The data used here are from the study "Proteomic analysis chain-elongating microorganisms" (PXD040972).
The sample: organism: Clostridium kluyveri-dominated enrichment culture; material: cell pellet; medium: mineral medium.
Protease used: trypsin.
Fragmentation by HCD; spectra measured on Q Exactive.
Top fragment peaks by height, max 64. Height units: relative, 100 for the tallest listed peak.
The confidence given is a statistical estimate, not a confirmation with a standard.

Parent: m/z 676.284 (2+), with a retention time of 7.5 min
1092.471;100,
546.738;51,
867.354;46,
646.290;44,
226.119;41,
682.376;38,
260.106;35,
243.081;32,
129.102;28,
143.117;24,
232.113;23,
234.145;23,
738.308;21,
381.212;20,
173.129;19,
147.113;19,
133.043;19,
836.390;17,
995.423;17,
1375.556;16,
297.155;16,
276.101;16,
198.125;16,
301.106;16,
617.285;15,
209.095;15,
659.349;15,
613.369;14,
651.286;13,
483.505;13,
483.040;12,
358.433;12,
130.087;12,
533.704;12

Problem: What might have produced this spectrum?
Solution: VC[+57.0215]PQESQC[+57.0215]ESK (firm, 99%)

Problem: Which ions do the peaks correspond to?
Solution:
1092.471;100 y9,
546.738;51 y9++,
867.354;46 y7,
646.290;44 ?,
226.119;41 internal-PQ,
682.376;38 ?,
260.106;35 b2,
243.081;32 ?,
129.102;28 y1-H2O,
143.117;24 ?,
232.113;23 a2,
234.145;23 y2,
738.308;21 y6,
381.212;20 ?,
173.129;19 ?,
147.113;19 y1,
133.043;19 immonium C(cam),
836.390;17 ?,
995.423;17 y8,
1375.556;16 ?,
297.155;16 ?,
276.101;16 ?,
198.125;16 internal-PQ-CO,
301.106;16 ?,
617.285;15 ?,
209.095;15 ?,
659.349;15 ?,
613.369;14 ?,
651.286;13 y5,
483.505;13 ?,
483.040;12 ?,
358.433;12 ?,
130.087;12 y1-NH3,
533.704;12 ?

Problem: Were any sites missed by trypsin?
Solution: Missed cleavages: none.